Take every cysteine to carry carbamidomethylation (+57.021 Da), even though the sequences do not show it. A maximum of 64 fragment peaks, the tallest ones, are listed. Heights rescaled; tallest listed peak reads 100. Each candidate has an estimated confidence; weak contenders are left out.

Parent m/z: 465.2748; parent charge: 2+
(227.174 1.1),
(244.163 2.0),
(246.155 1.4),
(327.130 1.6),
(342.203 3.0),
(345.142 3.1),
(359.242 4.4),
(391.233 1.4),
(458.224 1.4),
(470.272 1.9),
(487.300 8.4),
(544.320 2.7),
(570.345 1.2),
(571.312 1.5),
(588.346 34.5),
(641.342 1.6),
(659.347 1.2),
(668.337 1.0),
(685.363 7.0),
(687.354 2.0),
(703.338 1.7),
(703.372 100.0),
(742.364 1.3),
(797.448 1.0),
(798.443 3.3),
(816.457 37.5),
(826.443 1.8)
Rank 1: ILDTQIAR [0.99]
Calculated mass: 928.5342 Da; Error: +0.9 ppm; Intensity explained: 92%; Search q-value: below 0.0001; Protein: TolQ protein (tolQ, A0A0H3CBC4); Taxon: Caulobacter vibrioides; Observed mass: 928.535 Da; Order not shown by the fragments: A7-R8
What each peak is: 227.174: b(2), 246.155: y(2), 327.130: internal DTQ-H2O, 342.203: b(3), 345.142: internal DTQ, 359.242: y(3), 458.224: internal LDTQ, 470.272: y(4)-NH3, 487.300: y(4), 570.345: y(5)-H2O, 571.312: b(5), 588.346: y(5), 685.363: y(6)-H2O, 703.372: y(6), 798.443: y(7)-H2O, 816.457: y(7)

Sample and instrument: The sample was prepared from Caulobacter vibrioides NA1000. Recorded for this sample: strain: NA1000; material: whole cells. The proteins had been digested by trypsin. Measured on timsTOF Pro.